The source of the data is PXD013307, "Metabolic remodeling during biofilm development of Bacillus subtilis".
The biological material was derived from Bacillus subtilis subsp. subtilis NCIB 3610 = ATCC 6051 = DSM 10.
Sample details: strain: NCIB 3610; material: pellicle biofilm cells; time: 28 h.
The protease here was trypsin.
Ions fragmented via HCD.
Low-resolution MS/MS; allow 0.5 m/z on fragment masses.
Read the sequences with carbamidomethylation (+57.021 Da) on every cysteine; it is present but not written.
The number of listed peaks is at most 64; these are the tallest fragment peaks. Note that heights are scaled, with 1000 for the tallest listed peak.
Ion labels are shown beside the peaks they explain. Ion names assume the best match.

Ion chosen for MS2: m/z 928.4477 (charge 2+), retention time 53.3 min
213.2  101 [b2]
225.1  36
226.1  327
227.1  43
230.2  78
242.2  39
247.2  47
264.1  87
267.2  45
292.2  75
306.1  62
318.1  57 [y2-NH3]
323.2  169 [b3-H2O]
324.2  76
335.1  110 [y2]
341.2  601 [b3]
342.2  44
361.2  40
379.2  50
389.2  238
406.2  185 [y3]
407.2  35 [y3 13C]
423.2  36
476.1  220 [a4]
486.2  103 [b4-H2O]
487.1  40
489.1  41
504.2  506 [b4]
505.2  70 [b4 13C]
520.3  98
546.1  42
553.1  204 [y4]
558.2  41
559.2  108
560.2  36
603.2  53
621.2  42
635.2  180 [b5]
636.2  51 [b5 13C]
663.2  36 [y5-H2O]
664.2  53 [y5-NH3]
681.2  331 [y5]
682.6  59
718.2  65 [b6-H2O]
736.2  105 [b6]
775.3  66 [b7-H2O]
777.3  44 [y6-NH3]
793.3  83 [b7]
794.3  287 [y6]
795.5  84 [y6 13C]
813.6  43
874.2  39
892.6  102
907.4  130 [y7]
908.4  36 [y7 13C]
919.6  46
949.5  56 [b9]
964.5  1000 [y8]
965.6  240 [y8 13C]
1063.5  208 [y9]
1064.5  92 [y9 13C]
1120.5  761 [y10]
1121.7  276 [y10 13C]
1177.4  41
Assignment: DPQYMTGVGLIQFACR
Confidence: 0.99
Modified residues: only the fixed ones
Monoisotopic mass: 1854.8757 Da
Matched intensity: 75%
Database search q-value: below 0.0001
Order not fixed by the main ion series: D1-P2, C15-R16